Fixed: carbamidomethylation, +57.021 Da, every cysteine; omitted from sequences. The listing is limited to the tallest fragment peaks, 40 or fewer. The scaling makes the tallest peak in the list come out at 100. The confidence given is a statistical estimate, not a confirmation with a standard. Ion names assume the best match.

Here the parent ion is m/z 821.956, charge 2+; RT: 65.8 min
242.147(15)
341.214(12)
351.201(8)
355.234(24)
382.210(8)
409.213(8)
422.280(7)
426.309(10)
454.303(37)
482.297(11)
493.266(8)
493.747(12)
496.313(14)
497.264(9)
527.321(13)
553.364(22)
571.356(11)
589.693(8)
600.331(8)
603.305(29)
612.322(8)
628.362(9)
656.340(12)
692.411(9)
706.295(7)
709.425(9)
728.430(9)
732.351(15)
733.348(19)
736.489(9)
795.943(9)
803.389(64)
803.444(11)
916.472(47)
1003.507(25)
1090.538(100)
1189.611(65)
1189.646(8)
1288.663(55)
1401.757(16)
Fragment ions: y(5) (603.305), y(6) (732.351), y(7) (803.389), y(8) (916.472), y(9) (1003.507), y(10) (1090.538), y(11) (1189.611), y(12) (1288.663), y(13) (1401.757), b(2) (242.147), b(3) (355.234), b(4) (454.303), b(5) (553.364), y(9)-NH3++ (493.747), b(7)-H2O (709.425), a(4) (426.309)
Best match: LQIVVSSIAENDNLK
Probability correct: 99%
Modified residues: none
Chemical formula: C71H123N19O25
Calculated mass: 1641.8938 Da
Bonds covered: 9 of 14
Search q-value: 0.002
Protein: Vitellogenin domain-containing protein (LOC109050330, A0A8C1Z631)

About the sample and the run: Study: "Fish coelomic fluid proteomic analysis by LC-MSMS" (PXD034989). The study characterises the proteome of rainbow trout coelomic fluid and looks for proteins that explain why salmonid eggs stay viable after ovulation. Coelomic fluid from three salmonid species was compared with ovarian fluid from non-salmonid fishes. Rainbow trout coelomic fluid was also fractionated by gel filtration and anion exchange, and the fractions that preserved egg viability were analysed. Proteins were digested with trypsin. Spectra from timsTOF Pro.